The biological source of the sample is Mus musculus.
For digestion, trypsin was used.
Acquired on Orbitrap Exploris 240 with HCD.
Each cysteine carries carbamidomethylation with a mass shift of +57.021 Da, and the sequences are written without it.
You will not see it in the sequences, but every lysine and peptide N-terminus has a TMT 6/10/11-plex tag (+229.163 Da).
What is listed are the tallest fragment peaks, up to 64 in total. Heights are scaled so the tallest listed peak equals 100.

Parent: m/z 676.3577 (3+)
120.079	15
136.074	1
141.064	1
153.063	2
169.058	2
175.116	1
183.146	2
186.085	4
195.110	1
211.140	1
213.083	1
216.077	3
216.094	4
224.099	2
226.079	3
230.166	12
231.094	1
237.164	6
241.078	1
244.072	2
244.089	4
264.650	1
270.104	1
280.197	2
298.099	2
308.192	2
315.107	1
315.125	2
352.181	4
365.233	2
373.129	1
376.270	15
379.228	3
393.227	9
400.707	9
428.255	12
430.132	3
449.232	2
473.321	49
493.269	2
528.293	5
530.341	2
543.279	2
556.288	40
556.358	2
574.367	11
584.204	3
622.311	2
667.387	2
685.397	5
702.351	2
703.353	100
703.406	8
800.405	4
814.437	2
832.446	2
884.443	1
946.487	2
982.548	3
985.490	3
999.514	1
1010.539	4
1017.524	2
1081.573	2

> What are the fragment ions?
120.079 imm(F)
136.074 imm(Y)
183.146 int PI-CO
186.085 int AN
195.110 int PP
211.140 int PI
213.083 int ET-H2O
216.094 int NE-CO
226.079 int NE-H2O
230.166 cleaved tag
231.094 int ET
237.164 y(2) 2+
244.089 int NE
308.192 int PPI
315.125 int ANE
365.233 a(1)
373.129 int NEE
376.270 y(1)
379.228 int PPIA
393.227 b(1)
473.321 y(2)
493.269 int PPIAN
528.293 a(2)
556.288 b(2)
556.358 y(3)-H2O
574.367 y(3)
622.311 int PPIANE
685.397 y(4)-H2O
703.353 b(3)
703.406 y(4)
800.405 b(4)
814.437 y(5)-H2O
832.446 y(5)
946.487 y(6)
982.548 a(6)
999.514 y(7)-H2O
1010.539 b(6)
1017.524 y(7)
1081.573 b(7)

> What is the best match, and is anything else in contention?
{"YYFPPIANEETPK": "99%"}

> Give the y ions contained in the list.
y1, y2, y3, y4, y5, y6 and y7.